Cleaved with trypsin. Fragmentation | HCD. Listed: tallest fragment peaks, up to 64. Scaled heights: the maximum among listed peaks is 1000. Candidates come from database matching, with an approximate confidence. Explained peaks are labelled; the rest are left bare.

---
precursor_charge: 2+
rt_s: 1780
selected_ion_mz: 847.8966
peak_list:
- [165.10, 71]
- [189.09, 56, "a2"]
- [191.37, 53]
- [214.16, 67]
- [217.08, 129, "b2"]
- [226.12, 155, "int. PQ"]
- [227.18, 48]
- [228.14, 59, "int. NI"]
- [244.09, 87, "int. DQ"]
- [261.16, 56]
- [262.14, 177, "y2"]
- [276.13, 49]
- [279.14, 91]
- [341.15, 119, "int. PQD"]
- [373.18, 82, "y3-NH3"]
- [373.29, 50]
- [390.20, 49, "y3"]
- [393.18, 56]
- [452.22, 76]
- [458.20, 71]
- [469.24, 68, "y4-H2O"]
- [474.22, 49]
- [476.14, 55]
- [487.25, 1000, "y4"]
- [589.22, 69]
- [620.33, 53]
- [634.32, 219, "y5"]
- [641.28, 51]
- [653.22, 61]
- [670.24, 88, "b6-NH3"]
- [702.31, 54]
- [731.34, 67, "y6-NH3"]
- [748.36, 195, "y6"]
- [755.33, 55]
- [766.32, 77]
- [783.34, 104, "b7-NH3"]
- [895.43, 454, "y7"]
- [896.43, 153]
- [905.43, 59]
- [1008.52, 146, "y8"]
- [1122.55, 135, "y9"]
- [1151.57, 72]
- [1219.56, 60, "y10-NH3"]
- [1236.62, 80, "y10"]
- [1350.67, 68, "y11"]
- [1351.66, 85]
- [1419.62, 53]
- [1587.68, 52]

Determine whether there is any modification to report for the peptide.
No, nothing to report.

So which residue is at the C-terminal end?
That is lysine (K).

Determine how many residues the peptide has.
Residue count: 14.

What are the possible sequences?
TDQNNNIFNFPQDK 0.99

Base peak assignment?
m/z 487.25 = y4; the last 4 residues (PQDK), charge 1+.

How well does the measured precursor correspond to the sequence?
The theoretical m/z is 847.8921, which gives an error of +5.3 ppm.

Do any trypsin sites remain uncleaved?
Zero.

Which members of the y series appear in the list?
y2, y3, y4, y5, y6, y7, y8, y9, y10 and y11.